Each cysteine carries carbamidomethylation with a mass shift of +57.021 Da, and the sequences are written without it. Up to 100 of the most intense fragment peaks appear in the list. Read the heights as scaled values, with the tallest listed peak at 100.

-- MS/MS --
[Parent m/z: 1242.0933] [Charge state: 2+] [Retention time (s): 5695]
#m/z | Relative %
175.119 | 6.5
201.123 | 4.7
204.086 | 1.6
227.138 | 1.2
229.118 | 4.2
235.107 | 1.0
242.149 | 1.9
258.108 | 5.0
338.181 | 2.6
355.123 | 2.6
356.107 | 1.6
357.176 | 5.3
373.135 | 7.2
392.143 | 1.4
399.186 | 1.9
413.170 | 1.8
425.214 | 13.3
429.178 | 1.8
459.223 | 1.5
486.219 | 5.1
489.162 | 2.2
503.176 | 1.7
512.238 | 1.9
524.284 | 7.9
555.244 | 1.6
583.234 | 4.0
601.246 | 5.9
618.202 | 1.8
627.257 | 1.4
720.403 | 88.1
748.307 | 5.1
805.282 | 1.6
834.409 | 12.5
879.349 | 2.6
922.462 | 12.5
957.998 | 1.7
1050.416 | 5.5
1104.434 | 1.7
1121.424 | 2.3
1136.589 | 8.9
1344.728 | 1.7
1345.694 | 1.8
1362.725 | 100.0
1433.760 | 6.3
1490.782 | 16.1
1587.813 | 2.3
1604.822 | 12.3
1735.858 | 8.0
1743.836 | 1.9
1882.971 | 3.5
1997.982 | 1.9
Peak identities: 1362.725 -> y12; 720.403 -> y6; 1490.782 -> y14; 425.214 -> y3; 922.462 -> y8; 1604.822 -> y15; 1136.589 -> y10; 1735.858 -> y16; 524.284 -> y4; 373.135 -> internal QED; 175.119 -> y1; 1433.760 -> y13; 601.246 -> b5; 1050.416 -> b9; 357.176 -> b3; 486.219 -> b4; 748.307 -> b6; 258.108 -> internal QE; 201.123 -> a2; 229.118 -> b2; 583.234 -> b5-H2O; 338.181 -> y2; 879.349 -> b7; 355.123 -> internal QED-H2O; 1587.813 -> y15-NH3; 1997.982 -> y18; 399.186 -> internal SDPV; 242.149 -> internal LQ; 1345.694 -> y12-NH3; 1344.728 -> y12-H2O; 1104.434 -> b10-NH3; 392.143 -> internal EDF; 227.138 -> internal P(ox)I
Best candidate: DLQEDFMNGAP(ox)ITISDPVVSYR
ID confidence: near certain, 99%
Next best: none found
Precursor mass error: +1.4 ppm
Explained intensity: 89%
From protein: Tr-type G domain-containing protein (PANT1444_LOCUS1157, A0A7S0E0A0)
Residues: 544-565
Organism: Phaeocystis antarctica

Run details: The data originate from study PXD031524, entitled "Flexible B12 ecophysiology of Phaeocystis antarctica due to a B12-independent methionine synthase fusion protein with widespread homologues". Taxonomy: Phaeocystis antarctica. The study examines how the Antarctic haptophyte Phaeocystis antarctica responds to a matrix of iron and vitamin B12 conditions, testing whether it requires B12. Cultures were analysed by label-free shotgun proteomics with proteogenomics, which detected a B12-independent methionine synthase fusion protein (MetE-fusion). Proteins were digested with trypsin. MS instrument: Q Exactive.